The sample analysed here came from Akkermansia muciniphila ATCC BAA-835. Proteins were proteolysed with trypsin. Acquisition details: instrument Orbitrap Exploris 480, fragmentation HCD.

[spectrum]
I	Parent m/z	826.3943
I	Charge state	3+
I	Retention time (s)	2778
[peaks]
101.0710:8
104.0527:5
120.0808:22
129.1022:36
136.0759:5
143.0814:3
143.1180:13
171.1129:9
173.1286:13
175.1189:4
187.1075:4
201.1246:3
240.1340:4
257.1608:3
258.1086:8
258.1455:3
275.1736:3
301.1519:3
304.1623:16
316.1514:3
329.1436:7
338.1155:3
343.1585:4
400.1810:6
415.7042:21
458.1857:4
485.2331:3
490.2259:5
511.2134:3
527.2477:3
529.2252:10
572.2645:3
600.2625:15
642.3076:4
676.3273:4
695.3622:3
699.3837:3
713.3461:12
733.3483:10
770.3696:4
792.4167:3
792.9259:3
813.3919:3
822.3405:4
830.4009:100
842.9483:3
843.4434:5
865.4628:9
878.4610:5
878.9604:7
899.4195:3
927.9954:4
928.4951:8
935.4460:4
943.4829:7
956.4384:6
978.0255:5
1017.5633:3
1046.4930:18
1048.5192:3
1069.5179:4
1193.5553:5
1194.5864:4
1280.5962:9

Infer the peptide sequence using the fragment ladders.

Since the precursor at m/z 826.3943 has charge 3+, its neutral mass is 2476.161 Da.

In the y series, reading runs from the C-terminus and begins at water plus a proton (19.018):
y1 175.1189: +156.1011 = R
y2 304.1623: +129.0434 = E
y(n) 490.2259: +186.0636 = perhaps W, or A + D, or E + G (order unknown)
y(n) 676.3273: +186.1014 = perhaps S + V (order unknown)
y(n) 733.3483: +57.0210 = G
y(n) 830.4009: +97.0526 = P
y(n) 943.4829: +113.0820 = L/I
y(n) 1046.4930: +103.0101 = C
y(n) 1193.5553: +147.0623 = F
y(n) 1280.5962: +87.0409 = S
What remains between the final y ion and the whole peptide (MH+)? 1196.57 = an unread stretch

b series | from N-terminus | start H+ (1.007):
b2 143.0814: +142.0741 = perhaps A + A
b3 258.1086: +115.0272 = D
b4 329.1436: +71.0350 = A
b5 400.1810: +71.0374 = A
b6 529.2252: +129.0442 = E
b7 600.2625: +71.0373 = A
b8 713.3461: +113.0836 = L/I
b9 770.3696: +57.0235 = G
b10 899.4195: +129.0499 = E
b11 956.4384: +57.0189 = G
b12 1069.5179: +113.0795 = L/I

Joining the ladders at b 1069.5179 and y 1280.5962: 128.06 = Q

Result: {142.0741}DAAEALGEGLQSFCLPG{186.1014}{186.0636}ER, incomplete where a mass is shown. Any L could be I.

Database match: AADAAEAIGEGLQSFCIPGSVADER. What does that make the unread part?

Gap 142.0741 -> AA (142.074)
Gap 186.1014 -> SV (186.100)
Gap 186.0636 -> AD (186.064)
Peptide mass: 2476.154 Da (calculated).

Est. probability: 0.99
Identified fragments: y1 = 175.1189 | y2 = 304.1623 | y4 = 490.2259 | y6 = 676.3273 | y7 = 733.3483 | y8 = 830.4009 | y8++ = 415.7042 | y9 = 943.4829 | y10 = 1046.4930 | y11 = 1193.5553 | y12 = 1280.5962 | b2 = 143.0814 | b3 = 258.1086 | b4 = 329.1436 | b5 = 400.1810 | b6 = 529.2252 | b7 = 600.2625 | b8 = 713.3461 | b9 = 770.3696 | b10 = 899.4195 | b11 = 956.4384 | b12 = 1069.5179 | y5-NH3 = 572.2645 | b6-H2O = 511.2134 | a4 = 301.1519 | internal IG-CO = 143.1180 | internal IG = 171.1129 | internal SV = 187.1075 | internal SVA-H2O = 240.1340 | internal SVA = 258.1455 | internal SFC = 338.1155 | internal AAEA = 343.1585 | internal PGSVAD = 527.2477 | imm(Q) = 101.0710 | imm(F) = 120.0808